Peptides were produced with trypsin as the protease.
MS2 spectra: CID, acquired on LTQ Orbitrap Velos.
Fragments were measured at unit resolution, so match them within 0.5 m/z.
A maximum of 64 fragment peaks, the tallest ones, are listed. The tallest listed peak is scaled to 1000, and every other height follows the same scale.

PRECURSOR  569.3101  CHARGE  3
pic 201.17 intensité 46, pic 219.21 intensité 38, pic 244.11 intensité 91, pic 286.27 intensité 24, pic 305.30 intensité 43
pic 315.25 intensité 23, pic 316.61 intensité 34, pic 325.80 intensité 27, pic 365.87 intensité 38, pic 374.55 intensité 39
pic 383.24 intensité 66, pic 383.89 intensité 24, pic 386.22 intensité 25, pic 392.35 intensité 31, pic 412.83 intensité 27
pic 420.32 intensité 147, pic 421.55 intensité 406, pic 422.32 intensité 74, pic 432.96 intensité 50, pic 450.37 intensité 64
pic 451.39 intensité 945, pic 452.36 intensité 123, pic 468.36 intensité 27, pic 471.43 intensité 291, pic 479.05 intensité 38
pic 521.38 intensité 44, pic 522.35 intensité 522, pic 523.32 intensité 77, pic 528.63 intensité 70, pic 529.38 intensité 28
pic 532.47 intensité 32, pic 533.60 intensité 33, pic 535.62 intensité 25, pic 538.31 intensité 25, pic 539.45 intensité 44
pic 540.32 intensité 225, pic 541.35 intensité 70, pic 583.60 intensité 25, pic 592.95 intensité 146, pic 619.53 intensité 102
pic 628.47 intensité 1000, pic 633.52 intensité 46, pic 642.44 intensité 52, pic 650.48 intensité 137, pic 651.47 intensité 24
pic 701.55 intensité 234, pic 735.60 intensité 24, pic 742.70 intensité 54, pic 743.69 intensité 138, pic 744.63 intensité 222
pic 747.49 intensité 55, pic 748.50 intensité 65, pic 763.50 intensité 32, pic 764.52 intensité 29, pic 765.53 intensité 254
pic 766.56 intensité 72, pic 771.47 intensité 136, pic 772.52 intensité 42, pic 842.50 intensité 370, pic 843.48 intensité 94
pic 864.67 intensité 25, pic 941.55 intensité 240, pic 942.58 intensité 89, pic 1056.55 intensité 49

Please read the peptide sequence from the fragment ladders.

The precursor, m/z 569.3101 with charge state 3+, has neutral mass 1704.908 Da.

Take water plus a proton (19.018) as the start and read the y series from the C-terminus:
y1 451.39: +432.37 = K(+304.21)
y2 522.35: +70.96 = A
y3 650.48: +128.13 = Q
y4 765.53: +115.05 = D
y5 864.67: +99.14 = V
Beyond the last y ion, up to the whole peptide (MH+): 841.25 = an unresolved gap

b ladder as read from the N-terminus, with a proton (1.007) as the base:
b1 392.35: +391.34 = S with the terminal +304.21
b3 642.44: +250.09 = a gap (could be H + L/I, or S + Y, in either order)
b4 771.47: +129.03 = E
b5 842.50: +71.03 = A
b6 941.55: +99.05 = V
b7 1056.55: +115.00 = D
Difference between MH+ less water and the last b ion: 631.36 = an unresolved gap

Together the steps give (+304.21)-S{250.09}EAVDQAK(+304.21), with each open stretch written as its mass.

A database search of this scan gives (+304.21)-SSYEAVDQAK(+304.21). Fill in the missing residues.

- SY: calculated 250.095, observed 250.09
Peptide mass: 1704.914 Da (calculated).

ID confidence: 99%
Assigned peaks: b9++ = 628.47, y1 = 451.39, y2 = 522.35, b5++ = 421.55, b5 = 842.50, b6++ = 471.43, y4 = 765.53, b6 = 941.55, b8++ = 592.95, y3 = 650.48, b4 = 771.47, y1 iso1 = 452.36, b9-H2O++ = 619.53, b5 iso1 = 843.48, b6 iso1 = 942.58, y2 iso1 = 523.32, y4 iso1 = 766.56, y4-NH3 = 748.50, y4-H2O = 747.49, b3 = 642.44, y5++ = 432.96, b7 = 1056.55, b4 iso1 = 772.52, b1 = 392.35, y3++ = 325.80, y6++ = 468.36, y5 = 864.67, y3 iso1 = 651.47